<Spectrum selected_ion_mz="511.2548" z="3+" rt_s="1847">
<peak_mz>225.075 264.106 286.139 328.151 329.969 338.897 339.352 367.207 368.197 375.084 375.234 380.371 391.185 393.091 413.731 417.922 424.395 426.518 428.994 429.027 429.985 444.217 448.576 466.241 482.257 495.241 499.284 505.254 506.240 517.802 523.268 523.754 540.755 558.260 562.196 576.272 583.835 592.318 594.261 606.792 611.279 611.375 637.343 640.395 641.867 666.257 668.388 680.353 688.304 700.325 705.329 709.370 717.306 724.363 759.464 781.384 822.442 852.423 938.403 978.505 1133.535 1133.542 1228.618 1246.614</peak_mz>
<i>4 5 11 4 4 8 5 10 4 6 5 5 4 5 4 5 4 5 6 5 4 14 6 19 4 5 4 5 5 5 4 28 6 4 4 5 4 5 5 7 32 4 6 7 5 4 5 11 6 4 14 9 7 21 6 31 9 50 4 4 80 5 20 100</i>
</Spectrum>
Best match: DGLLSGHAGLGYSER
Reliability: 0.99
Alternative assignments: none close
Mods: none
Formula: C65H102N20O23
Precursor mass error: -0.1 ppm
Explained intensity: 56%
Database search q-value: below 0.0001
Protein match: Transcriptional regulator IolR (iolR, A0A0H3C954)
Position in protein: 86-100
Residues the ladder does not order: D1-G2, Y12-R15
Fragment matches: 611.279 y5, 724.363 y6, 781.384 y7, 852.423 y8, 495.241 y9²⁺, 523.754 y10²⁺, 1133.535 y11, 1246.614 y12, 680.353 y13²⁺, 286.139 b3, 978.505 b11, 594.261 y5-NH3, 558.260 y11-H2O²⁺, 505.254 p-H2O³⁺

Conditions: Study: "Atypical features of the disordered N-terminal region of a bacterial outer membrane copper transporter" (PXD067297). organism=Caulobacter vibrioides NA1000. Conditions of this sample: strain: NA1000; medium: PYE. Digestion: trypsin. Data were collected on timsTOF Pro.